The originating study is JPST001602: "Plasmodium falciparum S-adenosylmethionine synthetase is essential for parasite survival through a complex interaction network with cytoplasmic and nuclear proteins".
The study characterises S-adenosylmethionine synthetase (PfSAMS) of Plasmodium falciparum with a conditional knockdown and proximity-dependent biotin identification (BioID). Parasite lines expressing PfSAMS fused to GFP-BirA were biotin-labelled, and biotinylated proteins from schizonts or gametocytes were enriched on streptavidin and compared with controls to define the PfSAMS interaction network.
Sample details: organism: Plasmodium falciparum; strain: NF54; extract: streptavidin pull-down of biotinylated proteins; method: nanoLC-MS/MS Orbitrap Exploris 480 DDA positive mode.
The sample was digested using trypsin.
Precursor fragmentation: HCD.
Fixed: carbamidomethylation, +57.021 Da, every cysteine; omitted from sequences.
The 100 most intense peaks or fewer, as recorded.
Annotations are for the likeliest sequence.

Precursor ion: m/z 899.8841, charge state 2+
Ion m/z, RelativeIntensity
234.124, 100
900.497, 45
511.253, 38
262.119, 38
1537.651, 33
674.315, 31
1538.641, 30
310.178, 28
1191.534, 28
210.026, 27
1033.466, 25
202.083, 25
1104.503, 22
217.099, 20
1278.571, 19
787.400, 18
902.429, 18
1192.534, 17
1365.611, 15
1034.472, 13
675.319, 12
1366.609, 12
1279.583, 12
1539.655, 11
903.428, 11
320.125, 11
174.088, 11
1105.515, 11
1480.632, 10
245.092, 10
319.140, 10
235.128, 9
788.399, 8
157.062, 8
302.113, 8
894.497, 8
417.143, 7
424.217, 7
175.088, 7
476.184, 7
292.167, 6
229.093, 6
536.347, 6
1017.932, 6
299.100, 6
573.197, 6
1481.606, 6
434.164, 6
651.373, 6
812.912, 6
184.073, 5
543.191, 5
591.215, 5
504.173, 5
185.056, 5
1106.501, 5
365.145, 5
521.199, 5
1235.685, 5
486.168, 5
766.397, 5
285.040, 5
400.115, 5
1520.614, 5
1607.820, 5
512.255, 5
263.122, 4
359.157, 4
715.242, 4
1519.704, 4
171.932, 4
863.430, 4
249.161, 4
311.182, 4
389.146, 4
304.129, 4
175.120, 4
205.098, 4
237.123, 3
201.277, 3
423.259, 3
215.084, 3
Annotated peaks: 234.124 a(2) | 511.253 y(4) | 262.119 b(2) | 1537.651 y(14) | 674.315 y(5) | 1538.641 y(14) isotope | 310.178 y(2) | 1191.534 y(10) | 1033.466 y(8) | 202.083 int(SN) | 1104.503 y(9) | 1278.571 y(11) | 787.400 y(6) | 902.429 y(7) | 1192.534 y(10) isotope | 1365.611 y(12) | 1034.472 y(8) isotope | 675.319 y(5) isotope | 1366.609 y(12) isotope | 1279.583 y(11) isotope | 1539.655 y(14) 2nd isotope | 903.428 y(7) isotope | 320.125 int(FGD) | 174.088 int(SN-28) | 1105.515 y(9) isotope | 1480.632 y(13) | 245.092 b(2)-17 | 319.140 b(3) | 235.128 a(2) isotope | 788.399 y(6) isotope | 302.113 b(3)-17 | 417.143 b(4)-17 | 424.217 y(3) | 292.167 y(2)-18 | 434.164 b(4) | 184.073 int(SN-18) | 504.173 b(5)-17 | 365.145 int(YSN) | 521.199 b(5) | 1520.614 y(14)-17 | 512.255 y(4) isotope | 263.122 b(2) isotope | 311.182 y(2) isotope | 205.098 int(FG)
Leading candidate: NFGDSSSAMDLYSNYK
How sure: 99%
Not ruled out: none in contention
Theoretical neutral mass: 1797.7516 Da
Cleavages seen: 13 of 15
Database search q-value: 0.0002
Observed mass: 1797.754 Da